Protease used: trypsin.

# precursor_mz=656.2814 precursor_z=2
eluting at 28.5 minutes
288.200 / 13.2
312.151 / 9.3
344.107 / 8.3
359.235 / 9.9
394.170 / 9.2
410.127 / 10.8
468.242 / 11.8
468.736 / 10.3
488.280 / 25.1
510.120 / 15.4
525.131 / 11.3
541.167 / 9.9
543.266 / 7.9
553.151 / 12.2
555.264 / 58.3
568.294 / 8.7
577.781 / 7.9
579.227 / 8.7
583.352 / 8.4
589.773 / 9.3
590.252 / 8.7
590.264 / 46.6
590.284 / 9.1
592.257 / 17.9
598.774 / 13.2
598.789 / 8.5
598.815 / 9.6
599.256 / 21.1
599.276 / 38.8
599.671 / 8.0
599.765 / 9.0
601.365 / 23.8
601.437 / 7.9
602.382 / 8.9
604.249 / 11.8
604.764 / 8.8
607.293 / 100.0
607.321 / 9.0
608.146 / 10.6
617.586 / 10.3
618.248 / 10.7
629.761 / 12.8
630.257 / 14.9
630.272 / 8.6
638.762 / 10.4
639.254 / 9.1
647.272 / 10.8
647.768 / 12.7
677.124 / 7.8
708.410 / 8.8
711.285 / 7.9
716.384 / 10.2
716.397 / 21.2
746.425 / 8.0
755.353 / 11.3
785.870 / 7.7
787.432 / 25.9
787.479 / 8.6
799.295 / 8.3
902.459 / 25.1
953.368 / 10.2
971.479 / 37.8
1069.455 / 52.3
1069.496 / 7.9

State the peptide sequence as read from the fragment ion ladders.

Precursor m/z = 656.2814, charge = 2+, neutral mass = 1310.548 Da.

Reading the y ions from the C-terminus, with water plus a proton (19.018) as the start:
y2 288.200: +269.182 = possibly L/I + R
y3 359.235: +71.035 = A
y4 488.280: +129.045 = E
y5 601.365: +113.085 = L/I
y6 716.397: +115.032 = D
y7 787.432: +71.035 = A
y8 902.459: +115.027 = D
y9 1069.455: +166.996 = S(+79.97)
Remaining mass between the last y ion and MH+: 242.10 = possibly N + Q

Reading, N- to C-terminus: [242.10]S[Phospho]DADLEA[269.182] (unresolved stretches are given as masses). Any L could be I.

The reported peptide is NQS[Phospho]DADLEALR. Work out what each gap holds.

The gap of 242.10 is NQ, calculated 242.102.
The gap of 269.182 is LR, calculated 269.185.
The whole peptide comes to 1310.550 Da, against 1310.548 measured.

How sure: very high
Labelled peaks: 288.200 (y2) | 359.235 (y3) | 488.280 (y4) | 525.131 (b4) | 583.352 (y5-H2O) | 590.252 (y10-H2O 2+) | 599.256 (y10 2+) | 601.365 (y5) | 607.293 (prec-H3PO4 2+) | 647.272 (prec-H2O 2+) | 647.768 (prec-NH3 2+) | 716.397 (y6) | 787.432 (y7) | 902.459 (y8) | 971.479 (y9-H3PO4) | 1069.455 (y9)